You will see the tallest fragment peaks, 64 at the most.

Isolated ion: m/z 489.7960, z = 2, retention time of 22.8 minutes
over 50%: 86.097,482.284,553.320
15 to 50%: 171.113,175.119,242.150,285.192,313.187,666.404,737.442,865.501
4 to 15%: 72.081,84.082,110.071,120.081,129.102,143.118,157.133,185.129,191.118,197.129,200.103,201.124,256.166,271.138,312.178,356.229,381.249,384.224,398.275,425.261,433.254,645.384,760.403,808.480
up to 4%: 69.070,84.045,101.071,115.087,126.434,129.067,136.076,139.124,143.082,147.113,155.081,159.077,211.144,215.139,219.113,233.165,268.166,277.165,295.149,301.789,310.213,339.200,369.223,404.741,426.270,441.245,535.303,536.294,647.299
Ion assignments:
175.12,y1
312.18,y2
425.26,y3
482.28,y4
553.32,y5
277.17,y5^2
666.40,y6
737.44,y7
369.22,y7^2
808.48,y8
404.74,y8^2
865.50,y9
433.25,y9^2
171.11,b2
242.15,b3
313.19,b4
426.27,b5
295.15,y2-17
536.29,y5-17
143.12,a2
285.19,a4
398.28,a5
101.07,internal-GA-28
115.09,internal-AA-28
129.07,internal-GA
143.08,internal-AA
157.13,internal-AI-28
185.13,internal-AI
200.10,internal-GAA
256.17,internal-AAI
86.10,Imm-L/I
110.07,Imm-H
Best candidate: IGAAIAGLHR (firm, 99%)
Mods: none; Chemical formula: C43H75N15O11; Precursor error: +0.4 ppm; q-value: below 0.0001; Organism: Sordaria macrospora; Stretches of unproven order: none

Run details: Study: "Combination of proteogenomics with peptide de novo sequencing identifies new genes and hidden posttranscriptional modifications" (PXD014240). Species sampled: Sordaria macrospora. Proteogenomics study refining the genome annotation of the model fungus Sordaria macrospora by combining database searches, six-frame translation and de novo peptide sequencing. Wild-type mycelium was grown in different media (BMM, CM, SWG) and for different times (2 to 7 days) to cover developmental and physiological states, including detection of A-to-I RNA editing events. The sample: strain: R19027 (wild type); genotype: wild type; genome: PRJNA391581; material: mycelium; time: 7 days; medium: BMM liquid medium; method: trypsin digestion, pH 8. The digest was prepared with trypsin.